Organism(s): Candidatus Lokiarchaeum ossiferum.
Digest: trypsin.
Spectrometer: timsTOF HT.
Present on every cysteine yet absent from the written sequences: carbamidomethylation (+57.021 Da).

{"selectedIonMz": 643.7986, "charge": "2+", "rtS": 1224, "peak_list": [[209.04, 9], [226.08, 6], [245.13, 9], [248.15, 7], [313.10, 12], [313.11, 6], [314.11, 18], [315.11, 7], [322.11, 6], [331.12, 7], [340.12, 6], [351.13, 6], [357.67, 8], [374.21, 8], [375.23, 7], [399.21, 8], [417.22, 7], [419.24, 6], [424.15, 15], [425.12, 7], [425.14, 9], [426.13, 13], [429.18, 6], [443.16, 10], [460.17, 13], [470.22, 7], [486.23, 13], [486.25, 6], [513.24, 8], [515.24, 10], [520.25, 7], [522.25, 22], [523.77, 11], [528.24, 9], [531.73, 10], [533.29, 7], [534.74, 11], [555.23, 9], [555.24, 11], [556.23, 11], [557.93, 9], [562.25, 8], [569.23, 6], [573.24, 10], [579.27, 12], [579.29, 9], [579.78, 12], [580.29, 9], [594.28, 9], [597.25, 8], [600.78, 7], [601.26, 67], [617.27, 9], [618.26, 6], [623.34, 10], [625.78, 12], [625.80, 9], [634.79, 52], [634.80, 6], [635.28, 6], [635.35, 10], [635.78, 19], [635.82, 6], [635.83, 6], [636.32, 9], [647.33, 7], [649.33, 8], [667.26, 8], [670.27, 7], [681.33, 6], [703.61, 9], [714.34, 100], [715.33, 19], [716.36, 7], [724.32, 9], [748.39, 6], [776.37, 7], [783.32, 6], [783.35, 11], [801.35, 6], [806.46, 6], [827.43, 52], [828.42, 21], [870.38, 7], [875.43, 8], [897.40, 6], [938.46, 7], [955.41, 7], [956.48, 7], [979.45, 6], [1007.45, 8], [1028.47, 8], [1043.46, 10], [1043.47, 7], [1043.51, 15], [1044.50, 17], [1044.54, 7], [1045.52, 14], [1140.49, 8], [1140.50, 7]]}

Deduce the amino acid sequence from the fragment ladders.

Neutral mass 1285.583 Da (precursor m/z 643.7986, 2+).

y series | from C-terminus | start H2O + H+ (19.018):
y ion 399.21: +380.19 = a stretch of undetermined residues
y ion 486.23: +87.02 = S
y ion 601.26: +115.03 = D
y ion 714.34: +113.08 = L/I
y ion 827.43: +113.09 = L/I
y ion 956.48: +129.05 = E
y ion 1043.51: +87.03 = S
From the last y ion up to MH+: 243.08 = tentatively D + Q, or E + N, order unknown

b ladder, starting at 1.007 for a proton, read from the N-terminus:
b ion 331.12: +330.11 = a stretch of undetermined residues
b ion 460.17: +129.05 = E
b ion 573.24: +113.07 = L/I
b ion 801.35: +228.11 = tentatively D + L/I, or E + V, or M + P, order unknown
b ion 1140.49: +339.14 = a stretch of undetermined residues
Taking water and the last b ion from MH+ leaves 128.09 = K

From b 1140.49, y 399.21 and the neutral mass: 252.10 = tentatively D + H, order unknown

Putting the steps together: [243.08]SELLDS[252.10]K. This is not a full sequence. Read L as L or I.

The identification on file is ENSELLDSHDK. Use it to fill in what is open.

243.08: EN, 243.086 by calculation
252.10: HD, 252.086 by calculation
Whole peptide: calculated 1285.579 Da, measured 1285.583.

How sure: 99%
Marked peaks: 226.08 is b2-18 | 313.11 is b3-18 | 331.12 is b3 | 357.67 is y6^2 | 399.21 is y3 | 460.17 is b4 | 470.22 is y8-17^2 | 486.23 is y4 | 513.24 is y9-18^2 | 522.25 is y9^2 | 555.24 is b5-18 | 556.23 is b5-17 | 573.24 is b5 | 579.27 is y10^2 | 579.78 is y10^2 isotope | 601.26 is y5 | 634.79 is p-18^2 | 635.28 is p-17^2 | 714.34 is y6 | 783.35 is b7-18 | 801.35 is b7 | 827.43 is y7 | 870.38 is b8-18 | 938.46 is y8-18 | 956.48 is y8 | 1007.45 is b9-18 | 1043.51 is y9 | 1140.49 is b10 | 1140.50 is y10-17